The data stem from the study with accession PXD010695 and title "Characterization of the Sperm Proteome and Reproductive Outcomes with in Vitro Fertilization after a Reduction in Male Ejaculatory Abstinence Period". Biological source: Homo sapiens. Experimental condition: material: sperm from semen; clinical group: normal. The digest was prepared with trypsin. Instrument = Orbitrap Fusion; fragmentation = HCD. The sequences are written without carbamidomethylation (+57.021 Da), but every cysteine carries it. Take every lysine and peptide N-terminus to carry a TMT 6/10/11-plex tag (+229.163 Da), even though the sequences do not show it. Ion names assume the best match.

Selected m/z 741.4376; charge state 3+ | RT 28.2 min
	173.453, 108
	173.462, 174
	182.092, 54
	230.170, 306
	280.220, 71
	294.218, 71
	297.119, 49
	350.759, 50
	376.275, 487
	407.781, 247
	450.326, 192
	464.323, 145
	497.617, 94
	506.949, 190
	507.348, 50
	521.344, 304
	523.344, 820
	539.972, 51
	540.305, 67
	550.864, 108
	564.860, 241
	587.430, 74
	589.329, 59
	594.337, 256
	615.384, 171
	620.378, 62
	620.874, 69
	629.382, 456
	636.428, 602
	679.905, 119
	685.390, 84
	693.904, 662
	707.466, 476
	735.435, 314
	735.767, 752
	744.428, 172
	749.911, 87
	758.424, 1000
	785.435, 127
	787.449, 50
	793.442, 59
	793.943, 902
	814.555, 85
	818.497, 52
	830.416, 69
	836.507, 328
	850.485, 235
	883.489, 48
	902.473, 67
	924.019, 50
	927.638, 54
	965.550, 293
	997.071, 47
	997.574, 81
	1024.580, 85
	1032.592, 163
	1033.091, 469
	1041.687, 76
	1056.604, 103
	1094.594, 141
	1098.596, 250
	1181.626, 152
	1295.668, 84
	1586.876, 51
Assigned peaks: 376.28 (y1 +K); 523.34 (y2 +F); 636.43 (y3 +L); 707.47 (y4 +A); 836.51 (y5 +E); 965.55 (y6 +E); 1094.59 (y7 +E); 1181.63 (y8 +S); 1295.67 (y9 +N); 587.43 (b1 +K); 294.22 (b1++); 350.76 (b2++ +I); 814.56 (b3 +N); 407.78 (b3++); 927.64 (b4 +L); 464.32 (b4++); 1041.69 (b5 +N); 521.34 (b5++); 564.86 (b6++ +S); 629.38 (b7++ +E); 693.90 (b8++ +E); 758.42 (b9++ +E); 1586.88 (b10 +A); 793.94 (b10++); 850.49 (b11++ +L); 924.02 (b12++ +F); 818.50 (y5-H2O); 620.38 (b7-H2O++); 620.87 (b7-NH3++); 685.39 (b8-NH3++); 749.91 (b9-NH3++); 785.44 (b10-NH3++); 735.44 (prec-H2O+++); 735.77 (prec-NH3+++); 230.17 (cleaved tag)
First choice: KINLNSEEEALFK
Chance of being right: 0.99
Elemental formula: C92[13C]12H171N20[15N]3O29
Cleavages seen: 12 of 12
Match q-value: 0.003
Cleavage: one end was not made by the enzyme